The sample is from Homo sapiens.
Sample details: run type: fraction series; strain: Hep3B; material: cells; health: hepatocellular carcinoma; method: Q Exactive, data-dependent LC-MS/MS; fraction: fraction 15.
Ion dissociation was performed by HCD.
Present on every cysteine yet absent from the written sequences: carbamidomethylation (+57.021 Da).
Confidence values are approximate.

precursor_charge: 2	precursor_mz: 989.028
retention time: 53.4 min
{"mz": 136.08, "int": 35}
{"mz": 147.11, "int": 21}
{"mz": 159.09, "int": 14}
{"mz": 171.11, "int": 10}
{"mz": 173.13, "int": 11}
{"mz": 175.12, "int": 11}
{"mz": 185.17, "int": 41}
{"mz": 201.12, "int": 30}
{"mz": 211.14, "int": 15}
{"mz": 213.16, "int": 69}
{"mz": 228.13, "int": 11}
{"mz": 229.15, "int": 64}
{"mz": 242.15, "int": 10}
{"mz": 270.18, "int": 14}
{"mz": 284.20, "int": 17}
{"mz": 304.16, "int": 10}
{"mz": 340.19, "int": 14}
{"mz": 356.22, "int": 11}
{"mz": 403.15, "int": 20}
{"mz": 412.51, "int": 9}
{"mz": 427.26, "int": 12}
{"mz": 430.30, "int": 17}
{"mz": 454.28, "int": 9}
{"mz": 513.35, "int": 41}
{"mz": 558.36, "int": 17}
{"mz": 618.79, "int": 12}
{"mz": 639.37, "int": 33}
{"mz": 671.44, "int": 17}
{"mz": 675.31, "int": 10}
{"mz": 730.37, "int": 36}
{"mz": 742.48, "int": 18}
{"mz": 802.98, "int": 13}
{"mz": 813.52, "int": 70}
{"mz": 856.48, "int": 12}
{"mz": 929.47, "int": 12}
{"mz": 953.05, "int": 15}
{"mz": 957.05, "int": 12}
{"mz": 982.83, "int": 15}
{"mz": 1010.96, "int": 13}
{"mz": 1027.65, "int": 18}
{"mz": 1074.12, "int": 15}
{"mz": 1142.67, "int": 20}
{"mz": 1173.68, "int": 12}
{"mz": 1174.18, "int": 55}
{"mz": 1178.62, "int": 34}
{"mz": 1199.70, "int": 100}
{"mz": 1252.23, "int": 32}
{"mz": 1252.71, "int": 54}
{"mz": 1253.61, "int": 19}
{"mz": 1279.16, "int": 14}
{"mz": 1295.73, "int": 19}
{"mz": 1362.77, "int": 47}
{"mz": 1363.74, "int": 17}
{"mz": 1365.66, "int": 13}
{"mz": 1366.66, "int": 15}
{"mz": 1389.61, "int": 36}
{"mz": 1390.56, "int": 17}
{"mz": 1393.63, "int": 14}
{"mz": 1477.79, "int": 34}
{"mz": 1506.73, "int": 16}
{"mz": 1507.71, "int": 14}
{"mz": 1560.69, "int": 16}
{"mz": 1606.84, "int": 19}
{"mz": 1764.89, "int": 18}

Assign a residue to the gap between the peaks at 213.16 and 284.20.
The gap equals 71.04 and corresponds to alanine (A), which has a residue mass of 71.04.

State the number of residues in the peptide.
19 amino acid residues.

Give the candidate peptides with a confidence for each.
LVASEDYGDTLAAIQGLLK
How sure: near certain

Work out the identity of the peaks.
m/z 1199.70: y12
m/z 813.52: y8
m/z 213.16: b2
m/z 1362.77: y13
m/z 185.17: a2
m/z 136.08: imm. Y
m/z 1477.79: y14
m/z 147.11: y1
m/z 1142.67: y11
m/z 403.15: int ASED
m/z 1606.84: y15
m/z 1764.89: y17
m/z 1027.65: y10
m/z 742.48: y7
m/z 284.20: b3
m/z 671.44: y6
m/z 430.30: y4
m/z 558.36: y5

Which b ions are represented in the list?
b2 and b3.

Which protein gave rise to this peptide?
Spectrin alpha chain, non-erythrocytic 1 (SPTAN1, Q13813), residues 1892 to 1910.